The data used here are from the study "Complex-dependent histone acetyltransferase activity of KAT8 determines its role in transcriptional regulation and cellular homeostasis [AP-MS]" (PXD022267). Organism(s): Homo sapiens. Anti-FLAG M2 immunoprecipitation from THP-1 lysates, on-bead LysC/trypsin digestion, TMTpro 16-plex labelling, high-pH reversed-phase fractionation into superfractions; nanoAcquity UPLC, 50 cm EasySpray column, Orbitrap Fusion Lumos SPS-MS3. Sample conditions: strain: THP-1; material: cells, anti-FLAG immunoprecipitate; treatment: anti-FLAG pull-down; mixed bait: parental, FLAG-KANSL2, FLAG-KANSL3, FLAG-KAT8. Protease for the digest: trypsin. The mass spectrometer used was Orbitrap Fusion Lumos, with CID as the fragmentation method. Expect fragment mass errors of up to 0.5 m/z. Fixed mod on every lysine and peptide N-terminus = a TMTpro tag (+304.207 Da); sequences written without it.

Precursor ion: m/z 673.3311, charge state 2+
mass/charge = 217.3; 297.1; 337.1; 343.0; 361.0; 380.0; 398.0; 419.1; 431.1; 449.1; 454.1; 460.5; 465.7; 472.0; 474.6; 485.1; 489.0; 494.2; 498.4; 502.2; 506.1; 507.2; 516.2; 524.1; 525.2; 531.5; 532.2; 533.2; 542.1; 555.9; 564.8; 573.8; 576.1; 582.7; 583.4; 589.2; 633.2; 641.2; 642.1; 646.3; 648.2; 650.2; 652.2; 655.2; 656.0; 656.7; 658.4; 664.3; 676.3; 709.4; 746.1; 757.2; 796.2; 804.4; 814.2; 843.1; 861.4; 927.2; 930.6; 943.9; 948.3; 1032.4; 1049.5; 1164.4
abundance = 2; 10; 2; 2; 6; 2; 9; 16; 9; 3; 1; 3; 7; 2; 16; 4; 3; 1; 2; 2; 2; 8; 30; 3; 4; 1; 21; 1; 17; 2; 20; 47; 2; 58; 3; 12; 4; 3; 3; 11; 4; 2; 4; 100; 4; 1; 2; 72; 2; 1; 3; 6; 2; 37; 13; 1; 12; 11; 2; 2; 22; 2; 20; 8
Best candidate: NIGSQGSTDY
How sure: secure
Next best: none
Calculated mass: 1344.6482 Da | Error: -0.4 ppm | Bond coverage: 9 of 9 | From protein: E3 ubiquitin-protein ligase TRIM21 (TRIM21, P19474) | Location: 466-475 | Observed mass: 1344.648 Da | Specificity: one end was not made by the enzyme | Order not fixed by the main ion series: none
Ion assignments:
  297.1 y2
  380.0 y3-H2O
  398.0 y3
  419.1 b1
  485.1 y4
  524.1 y5-H2O
  532.2 b2
  533.2 b2 M+1
  542.1 y5
  589.2 b3
  648.2 a4
  652.2 y6-H2O
  664.3 p-H2O++
  676.3 b4
  757.2 y7
  796.2 y8-H2O
  804.4 b5
  814.2 y8
  861.4 b6
  927.2 y9
  948.3 b7
  1049.5 b8
  1164.4 b9